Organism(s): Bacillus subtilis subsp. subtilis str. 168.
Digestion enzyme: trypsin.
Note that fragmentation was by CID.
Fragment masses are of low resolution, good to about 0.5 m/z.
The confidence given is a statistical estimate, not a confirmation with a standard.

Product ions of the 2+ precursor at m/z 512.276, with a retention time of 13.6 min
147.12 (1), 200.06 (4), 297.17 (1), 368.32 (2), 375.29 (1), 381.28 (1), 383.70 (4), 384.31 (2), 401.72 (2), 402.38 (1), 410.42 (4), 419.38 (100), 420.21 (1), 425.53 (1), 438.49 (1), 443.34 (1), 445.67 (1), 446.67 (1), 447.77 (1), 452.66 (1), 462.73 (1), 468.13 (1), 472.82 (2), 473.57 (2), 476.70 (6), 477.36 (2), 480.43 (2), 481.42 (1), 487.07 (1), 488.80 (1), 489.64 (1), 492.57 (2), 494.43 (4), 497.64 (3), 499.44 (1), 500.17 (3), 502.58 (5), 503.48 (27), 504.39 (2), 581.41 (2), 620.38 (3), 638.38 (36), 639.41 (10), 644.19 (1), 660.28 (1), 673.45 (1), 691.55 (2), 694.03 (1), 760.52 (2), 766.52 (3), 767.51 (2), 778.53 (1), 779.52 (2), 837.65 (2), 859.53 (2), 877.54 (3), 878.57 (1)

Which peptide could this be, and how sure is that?
ADAKGTFSVK 99%

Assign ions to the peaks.
581.41 -> y5; 638.38 -> y6; 766.52 -> y7; 383.70 -> y7²⁺; 837.65 -> y8; 419.38 -> y8²⁺; 877.54 -> b9; 620.38 -> y6-H2O; 410.42 -> y8-H2O²⁺; 368.32 -> b4-H2O; 859.53 -> b9-H2O; 503.48 -> precursor-H2O²⁺; 639.41 -> y6 M+1; 767.51 -> y7 M+1; 878.57 -> b9 M+1

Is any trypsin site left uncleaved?
1, located after K4.